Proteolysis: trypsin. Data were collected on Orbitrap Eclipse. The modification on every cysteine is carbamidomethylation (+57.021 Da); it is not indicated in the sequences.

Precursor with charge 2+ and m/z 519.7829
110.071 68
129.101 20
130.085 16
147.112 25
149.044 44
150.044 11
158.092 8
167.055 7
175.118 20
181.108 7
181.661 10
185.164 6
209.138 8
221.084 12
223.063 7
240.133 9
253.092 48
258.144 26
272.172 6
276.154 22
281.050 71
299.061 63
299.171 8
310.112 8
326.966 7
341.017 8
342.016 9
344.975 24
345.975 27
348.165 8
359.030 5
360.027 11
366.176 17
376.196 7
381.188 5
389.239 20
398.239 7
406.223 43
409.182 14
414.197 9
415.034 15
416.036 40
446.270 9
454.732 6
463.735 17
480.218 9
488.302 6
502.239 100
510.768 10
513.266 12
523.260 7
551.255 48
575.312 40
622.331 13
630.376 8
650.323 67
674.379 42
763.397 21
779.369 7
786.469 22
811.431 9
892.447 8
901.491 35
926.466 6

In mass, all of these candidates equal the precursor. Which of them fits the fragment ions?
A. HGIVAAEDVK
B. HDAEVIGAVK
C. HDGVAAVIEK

Final answer: C, HDGVAAVIEK. b and y ions matched in the spectrum: 3 for A, 5 for B and 14 for C.

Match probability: 0.99
Marked peaks: 110.071 = immonium H, 650.323 = b7, 551.255 = b6, 253.092 = b2, 901.491 = y9, 258.144 = y2-H2O, 147.112 = y1, 786.469 = y8, 276.154 = y2, 389.239 = y3, 129.101 = y1-H2O, 130.085 = y1-NH3, 409.182 = b4, 622.331 = a7, 480.218 = b5, 892.447 = b9, 630.376 = y6, 310.112 = b3, 299.171 = GVAA internal, 523.260 = a6, 488.302 = y4, 381.188 = a4
Likely also present: IDHVELSAR/2 at m/z 520.28, with 175.118 = y1, 366.176 = b3, 446.270 = y4, 575.312 = y5, 674.379 = y6, 926.466 = y8